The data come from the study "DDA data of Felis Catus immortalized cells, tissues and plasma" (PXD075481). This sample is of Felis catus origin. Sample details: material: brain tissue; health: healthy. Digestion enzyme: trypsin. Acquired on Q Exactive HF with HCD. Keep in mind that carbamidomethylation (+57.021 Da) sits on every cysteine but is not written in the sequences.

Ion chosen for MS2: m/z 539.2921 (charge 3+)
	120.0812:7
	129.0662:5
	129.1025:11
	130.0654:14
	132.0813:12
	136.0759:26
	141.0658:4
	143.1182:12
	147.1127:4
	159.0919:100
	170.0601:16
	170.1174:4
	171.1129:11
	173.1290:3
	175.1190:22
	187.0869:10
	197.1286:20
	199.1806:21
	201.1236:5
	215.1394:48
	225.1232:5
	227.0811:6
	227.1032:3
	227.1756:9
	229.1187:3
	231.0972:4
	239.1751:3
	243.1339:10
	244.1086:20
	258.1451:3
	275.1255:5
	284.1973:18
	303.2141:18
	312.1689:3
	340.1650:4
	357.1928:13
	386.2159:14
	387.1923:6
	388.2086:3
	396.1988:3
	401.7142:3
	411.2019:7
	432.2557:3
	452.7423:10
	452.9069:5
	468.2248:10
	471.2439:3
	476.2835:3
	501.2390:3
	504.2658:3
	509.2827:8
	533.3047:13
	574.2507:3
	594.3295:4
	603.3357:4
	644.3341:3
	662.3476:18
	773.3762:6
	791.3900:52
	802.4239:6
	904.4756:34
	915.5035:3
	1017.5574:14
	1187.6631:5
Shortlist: {"ELWGLLIEETEKR": 0.99}
Modified residues: none | Molecular formula: C73H118N18O23 | Calculated mass: 1614.8617 Da | Mass error: -4.5 ppm | Explained intensity: 70% | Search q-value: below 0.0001 | Residues the ladder does not order: E1-L2, G4-L5
Peak annotations:
159.0919 → Imm-W
791.3900 → y6
215.1394 → a2
904.4756 → y7
175.1190 → y1
199.1806 → LL-CO internal
244.1086 → WG internal
284.1973 → GLL internal
662.3476 → y5
303.2141 → y2
1017.5574 → y8
357.1928 → LWG internal
533.3047 → y4
143.1182 → GL-CO internal
171.1129 → GL internal
452.7423 → y7++
468.2248 → b4-H2O
243.1339 → b2
227.1756 → LL internal
509.2827 → y8++
411.2019 → b3-H2O
387.1923 → y6-H2O++
773.3762 → y6-H2O
225.1232 → b2-H2O
1187.6631 → y10
594.3295 → y10++
231.0972 → ET internal
432.2557 → y3
396.1988 → y6++
644.3341 → y5-H2O
258.1451 → EK internal